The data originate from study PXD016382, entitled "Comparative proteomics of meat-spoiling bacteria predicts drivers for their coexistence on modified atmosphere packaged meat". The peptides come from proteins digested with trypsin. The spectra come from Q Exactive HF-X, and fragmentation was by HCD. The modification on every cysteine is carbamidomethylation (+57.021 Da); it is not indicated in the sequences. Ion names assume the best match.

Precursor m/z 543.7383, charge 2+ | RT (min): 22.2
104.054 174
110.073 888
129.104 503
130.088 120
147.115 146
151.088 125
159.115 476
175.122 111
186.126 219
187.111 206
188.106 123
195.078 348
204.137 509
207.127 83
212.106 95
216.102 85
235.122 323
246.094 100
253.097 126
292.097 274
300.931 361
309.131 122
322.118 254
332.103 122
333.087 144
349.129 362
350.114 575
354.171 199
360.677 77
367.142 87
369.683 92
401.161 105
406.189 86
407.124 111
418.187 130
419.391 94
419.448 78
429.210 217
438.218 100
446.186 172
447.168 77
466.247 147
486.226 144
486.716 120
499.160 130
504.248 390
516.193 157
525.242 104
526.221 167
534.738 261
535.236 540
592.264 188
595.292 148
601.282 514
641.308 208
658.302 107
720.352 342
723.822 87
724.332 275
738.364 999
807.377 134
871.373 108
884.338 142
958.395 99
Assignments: y1+ +R at 175.12, y3+ +YQ at 466.25, y4+ +E at 595.29, y5+ +E at 724.33, y6+ +M[+15.9949] at 871.37, y7++ +T at 486.72, b2+ +NT at 216.10, y6-CH4SO+ at 807.38, a2+ at 188.11, immonium M at 104.05
First choice: NTM[+15.9949]EEYQR - 0.90
Modifications: oxidation on M3; Theoretical neutral mass: 1085.4448 Da; Mass error: +15.9 ppm; Bond coverage: 6 of 7; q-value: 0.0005; Neutral mass: 1085.462 Da; Stretches of unproven order: Y6-Q7